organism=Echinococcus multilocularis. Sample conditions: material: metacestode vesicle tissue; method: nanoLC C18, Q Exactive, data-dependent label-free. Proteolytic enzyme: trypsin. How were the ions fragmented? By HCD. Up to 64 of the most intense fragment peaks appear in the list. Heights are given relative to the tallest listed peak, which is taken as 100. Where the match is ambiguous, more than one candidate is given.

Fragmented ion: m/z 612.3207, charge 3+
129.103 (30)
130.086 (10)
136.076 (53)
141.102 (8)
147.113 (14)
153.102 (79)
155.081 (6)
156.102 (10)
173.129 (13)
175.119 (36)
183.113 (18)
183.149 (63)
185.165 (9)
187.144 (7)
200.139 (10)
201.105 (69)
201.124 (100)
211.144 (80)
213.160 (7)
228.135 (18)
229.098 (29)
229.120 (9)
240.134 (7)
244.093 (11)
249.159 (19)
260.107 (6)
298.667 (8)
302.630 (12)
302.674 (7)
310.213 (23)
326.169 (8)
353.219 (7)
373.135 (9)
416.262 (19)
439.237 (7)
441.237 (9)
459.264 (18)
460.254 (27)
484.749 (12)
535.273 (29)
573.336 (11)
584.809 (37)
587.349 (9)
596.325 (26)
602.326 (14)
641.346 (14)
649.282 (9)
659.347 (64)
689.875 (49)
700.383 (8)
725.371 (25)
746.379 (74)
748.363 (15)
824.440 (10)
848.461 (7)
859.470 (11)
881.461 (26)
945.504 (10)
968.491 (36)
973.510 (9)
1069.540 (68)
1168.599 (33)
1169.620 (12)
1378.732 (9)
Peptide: DIPMPLVTSGVEHGNLR
Assignment confidence: 99%
Molecular formula: C79H131N23O25S | Theoretical neutral mass: 1833.9407 Da | Precursor mass error: -0.2 ppm | Intensity explained: 63% | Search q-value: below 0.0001 | Protein match: Elongator complex protein 3 (EmuJ_000482000, A0A068XYN8) | Position in protein: 300-316 | Precursor neutral mass: 1833.940 Da
Assignments: 175.119 -> y1; 183.149 -> int IP-CO; 185.165 -> int LV-CO; 200.139 -> int NL-CO; 201.105 -> int PM-CO; 201.124 -> a2; 211.144 -> int IP; 213.160 -> int LV; 228.135 -> int NL; 229.098 -> int PM; 229.120 -> b2; 298.667 -> y5++; 310.213 -> int PLV; 326.169 -> b3; 439.237 -> int IPMP; 441.237 -> y8++; 459.264 -> y4; 484.749 -> y9++; 535.273 -> y10++; 584.809 -> y11++; 596.325 -> y5; 641.346 -> y12++; 689.875 -> y13++; 725.371 -> y6; 746.379 -> y14-H2O++; 824.440 -> y7; 881.461 -> y8; 968.491 -> y9; 1069.540 -> y10; 1168.599 -> y11; 1378.732 -> y13